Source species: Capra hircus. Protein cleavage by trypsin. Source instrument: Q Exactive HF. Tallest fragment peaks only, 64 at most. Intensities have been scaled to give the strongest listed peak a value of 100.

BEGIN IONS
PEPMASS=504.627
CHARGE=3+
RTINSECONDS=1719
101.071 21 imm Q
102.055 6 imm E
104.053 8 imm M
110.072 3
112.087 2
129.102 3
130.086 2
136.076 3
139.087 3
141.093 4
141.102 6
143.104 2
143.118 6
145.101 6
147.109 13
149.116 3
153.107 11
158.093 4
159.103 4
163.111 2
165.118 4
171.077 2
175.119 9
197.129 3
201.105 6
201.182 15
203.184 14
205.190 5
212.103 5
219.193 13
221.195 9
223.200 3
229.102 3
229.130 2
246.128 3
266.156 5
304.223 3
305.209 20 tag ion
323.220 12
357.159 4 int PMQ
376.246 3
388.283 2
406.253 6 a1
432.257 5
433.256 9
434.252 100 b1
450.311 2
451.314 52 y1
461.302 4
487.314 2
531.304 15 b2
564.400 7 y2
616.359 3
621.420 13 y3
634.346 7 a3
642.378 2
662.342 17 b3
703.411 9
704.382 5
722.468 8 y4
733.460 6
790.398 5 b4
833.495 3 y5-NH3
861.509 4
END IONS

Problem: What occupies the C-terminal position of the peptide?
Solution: It is lysine (K).

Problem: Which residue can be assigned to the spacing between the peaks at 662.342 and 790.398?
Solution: The difference is 128.056, which corresponds to glutamine (Q), residue mass 128.059.

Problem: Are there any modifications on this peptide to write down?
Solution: Yes, modified as follows: an iTRAQ 8-plex tag on the N-terminus and an iTRAQ 8-plex tag on K8.

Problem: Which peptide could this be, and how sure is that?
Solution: [+304.2054]-EPMQTGIK[+304.2054]
Estimated confidence: near certain

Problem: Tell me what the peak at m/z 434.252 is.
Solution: The signal at m/z 434.252 is annotated b1: the first residue (E), charge 1+.

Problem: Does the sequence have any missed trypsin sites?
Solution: There are none.

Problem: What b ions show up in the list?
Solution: b1, b2, b3 and b4.